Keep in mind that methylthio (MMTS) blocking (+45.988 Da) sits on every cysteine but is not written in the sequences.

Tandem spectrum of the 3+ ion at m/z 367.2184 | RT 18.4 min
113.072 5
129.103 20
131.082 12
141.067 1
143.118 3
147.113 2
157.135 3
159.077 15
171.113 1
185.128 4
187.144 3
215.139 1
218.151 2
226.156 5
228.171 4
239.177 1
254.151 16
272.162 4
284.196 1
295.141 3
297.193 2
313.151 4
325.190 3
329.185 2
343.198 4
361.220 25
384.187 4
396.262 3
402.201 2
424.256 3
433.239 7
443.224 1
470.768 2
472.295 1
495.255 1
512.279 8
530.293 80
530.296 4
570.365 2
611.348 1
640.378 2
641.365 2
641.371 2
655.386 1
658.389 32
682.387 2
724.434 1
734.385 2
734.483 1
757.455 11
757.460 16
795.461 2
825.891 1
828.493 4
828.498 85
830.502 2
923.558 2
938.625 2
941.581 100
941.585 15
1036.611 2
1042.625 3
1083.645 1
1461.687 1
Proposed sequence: GTIAVKPSQAK, very strong, 99%
Mass error: -5.8 ppm
Bond coverage: 9 of 10
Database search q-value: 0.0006
Fragment matches: 941.581 = y9, 530.293 = y5, 658.389 = y6, 361.220 = p-18(3+), 129.103 = y1-18, 254.151 = b3-18, 159.077 = b2, 131.082 = a2, 757.455 = y7, 512.279 = y5-18, 433.239 = y4, 226.156 = internal KP, 185.128 = internal IA, 384.187 = internal PSQA, 228.171 = internal VK, 828.493 = y8, 343.198 = b4, 272.162 = b3, 313.151 = internal PSQ, 424.256 = b5-18, 325.190 = b4-18, 396.262 = internal AVKP, 295.141 = internal PSQ-18, 1042.625 = y10, 143.118 = internal AV-28, 157.135 = internal IA-28, 187.144 = internal TI-28, 641.365 = y6-17, 329.185 = y3-17, 570.365 = b6, 640.378 = y6-18, 218.151 = y2, 147.113 = y1, 923.558 = y9-18, 141.067 = b2-18, 284.196 = internal IAV, 215.139 = internal TI, 171.113 = internal AV

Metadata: Protease: trypsin. Spectra were acquired on TripleTOF 5600.